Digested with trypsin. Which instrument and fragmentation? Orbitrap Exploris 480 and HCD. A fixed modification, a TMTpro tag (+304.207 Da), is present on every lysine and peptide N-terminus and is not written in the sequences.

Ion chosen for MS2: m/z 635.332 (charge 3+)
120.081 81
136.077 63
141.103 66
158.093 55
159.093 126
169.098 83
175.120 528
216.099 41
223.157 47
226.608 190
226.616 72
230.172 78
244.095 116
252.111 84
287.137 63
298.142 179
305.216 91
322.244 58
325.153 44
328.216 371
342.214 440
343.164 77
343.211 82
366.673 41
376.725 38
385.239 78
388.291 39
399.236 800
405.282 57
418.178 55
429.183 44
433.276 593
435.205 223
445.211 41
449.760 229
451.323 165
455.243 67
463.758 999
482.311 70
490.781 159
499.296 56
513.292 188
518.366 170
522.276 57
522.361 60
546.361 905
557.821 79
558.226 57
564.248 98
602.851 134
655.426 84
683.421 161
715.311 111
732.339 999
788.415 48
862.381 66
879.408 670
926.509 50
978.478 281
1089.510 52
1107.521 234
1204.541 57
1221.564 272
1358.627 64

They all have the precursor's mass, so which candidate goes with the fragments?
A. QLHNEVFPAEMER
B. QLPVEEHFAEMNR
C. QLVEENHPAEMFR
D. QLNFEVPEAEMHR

Option A. b and y ions that find a matching peak: 18 for A, 4 for B, 4 for C and 5 for D.

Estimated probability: 99%
Interpreted peaks: 732.34 [y6]; 463.76 [b5++]; 546.36 [b2]; 399.24 [b4++]; 879.41 [y7]; 433.28 [b1]; 175.12 [y1]; 342.21 [b3++]; 978.48 [y8]; 1221.56 [y10]; 1107.52 [y9]; 435.21 [y3]; 513.29 [b6++]; 298.14 [int PAE]; 518.37 [a2]; 683.42 [b3]; 244.10 [int NE]; 715.31 [y6-NH3]; 564.25 [y4]; 305.22 [intact tag]; 252.11 [int HN]; 655.43 [a3]; 169.10 [int PA]; 120.08 [Imm-F]; 343.16 [int NEV]; 455.24 [b5-NH3++]; 141.10 [int PA-CO]; 862.38 [y7-NH3]; 1358.63 [y11]; 287.14 [y2-NH3]; 405.28 [a1]; 1204.54 [y10-NH3]; 558.23 [int PAEME]; 418.18 [y3-NH3]; 158.09 [y1-NH3]; 1089.51 [y9-H2O]; 926.51 [b5]; 325.15 [int NEV-H2O]; 429.18 [int PAEM]; 366.67 [y6++]; 445.21 [int FPAE]; 216.10 [int NE-CO]